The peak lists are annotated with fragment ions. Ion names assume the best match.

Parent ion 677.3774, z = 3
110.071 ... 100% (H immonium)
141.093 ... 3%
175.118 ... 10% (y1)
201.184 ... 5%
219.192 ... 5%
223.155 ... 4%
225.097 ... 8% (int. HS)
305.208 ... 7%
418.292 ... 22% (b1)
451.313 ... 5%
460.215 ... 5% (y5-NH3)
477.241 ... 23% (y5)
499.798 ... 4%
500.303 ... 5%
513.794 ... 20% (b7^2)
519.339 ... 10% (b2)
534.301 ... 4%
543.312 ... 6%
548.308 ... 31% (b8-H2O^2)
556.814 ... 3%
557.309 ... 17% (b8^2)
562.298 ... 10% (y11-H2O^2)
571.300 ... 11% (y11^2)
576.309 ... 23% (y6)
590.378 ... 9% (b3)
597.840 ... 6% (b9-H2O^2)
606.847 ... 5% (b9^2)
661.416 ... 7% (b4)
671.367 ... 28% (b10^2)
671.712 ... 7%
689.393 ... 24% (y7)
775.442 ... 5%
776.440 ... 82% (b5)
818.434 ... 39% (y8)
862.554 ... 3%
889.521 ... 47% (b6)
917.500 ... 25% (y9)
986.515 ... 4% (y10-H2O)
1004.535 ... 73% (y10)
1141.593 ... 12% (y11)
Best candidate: [iTRAQ8plex]-LTAADLHSVEIVGGSTR, high, 99%
Modifications: an iTRAQ 8-plex tag on the N-terminus; Elemental formula: C80[13C]7H148N25[15N]O29; Theoretical neutral mass: 2029.1111 Da; Error: -0.3 ppm; Bonds covered: 13 of 16; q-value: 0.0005; Residues the ladder does not order: G13-T16

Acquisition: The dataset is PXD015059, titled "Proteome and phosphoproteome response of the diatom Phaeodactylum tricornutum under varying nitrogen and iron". Species of origin: Phaeodactylum tricornutum. Conditions of this sample: material: cells. Proteolysis was carried out with trypsin. Mass spectrometer: LTQ Orbitrap Velos.